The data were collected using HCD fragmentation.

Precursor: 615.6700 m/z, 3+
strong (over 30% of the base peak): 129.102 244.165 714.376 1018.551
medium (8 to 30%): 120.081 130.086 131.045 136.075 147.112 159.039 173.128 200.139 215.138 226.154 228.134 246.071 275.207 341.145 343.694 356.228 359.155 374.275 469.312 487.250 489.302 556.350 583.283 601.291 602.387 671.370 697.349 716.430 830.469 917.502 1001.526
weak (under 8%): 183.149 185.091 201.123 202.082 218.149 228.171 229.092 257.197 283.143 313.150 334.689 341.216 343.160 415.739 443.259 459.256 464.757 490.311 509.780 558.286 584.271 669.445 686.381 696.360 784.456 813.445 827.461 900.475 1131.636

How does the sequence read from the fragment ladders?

Neutral precursor mass: 1843.988 Da, from m/z 615.6700 at charge 3+.

y ions in order from the C-terminus, measured from water plus a proton (19.018):
y1 147.112: +128.094 = K
y2 275.207: +128.095 = K
y3 374.275: +99.068 = V
y4 489.302: +115.027 = D
y5 602.387: +113.085 = L/I
y6 716.430: +114.043 = N
y7 830.469: +114.039 = N
y8 917.502: +87.033 = S
y9 1018.551: +101.049 = T
y10 1131.636: +113.085 = L/I
Beyond the last y ion, up to the whole peptide (MH+): 713.36 = a gap that this step does not resolve

Start at 1.007 (a proton) and follow the b series from the N-terminus:
b1 159.039: +158.032 = D with the terminal +43.01
b2 246.071: +87.032 = S
b3 359.155: +113.084 = L/I
b4 487.250: +128.095 = K
b5 601.291: +114.041 = N
b6 714.376: +113.085 = L/I
b7 827.461: +113.085 = L/I

The peptide matched here is (+43.01)-DSLKNILTSNNIDVKK; its mass is calculated as 1844.000 Da. Caveat: nothing in these steps tells L from I.

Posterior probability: 0.90
Fragment annotation: 129.102: y1-H2O; 714.376: b6; 1018.551: y9; 917.502: y8; 147.112: y1; 601.291: b5; 489.302: y4; 275.207: y2; 374.275: y3; 830.469: y7; 716.430: y6; 130.086: y1-NH3; 602.387: y5; 697.349: b6-NH3; 173.128: internal SL-CO; 359.155: b3; 1001.526: y9-NH3; 159.039: b1; 671.370: y12-NH3++; 487.250: b4; 131.045: a1; 583.283: b5-H2O; 341.145: b3-H2O; 215.138: internal LT; 246.071: b2; 469.312: internal LKNI; 356.228: internal LKN; 200.139: internal NI-CO; 228.134: internal NI; 202.082: internal SN; 900.475: y8-NH3; 201.123: internal SL; 459.256: y8++; 584.271: b5-NH3; 464.757: b8++; 813.445: y7-NH3; 686.381: a6; 696.360: b6-H2O; 509.780: y9++; 228.171: internal VK; 827.461: b7; 229.092: internal NN; 443.259: internal SLKN; 343.160: internal NID; 1131.636: y10; 257.197: y2-H2O; 341.216: internal NIL; 415.739: y7++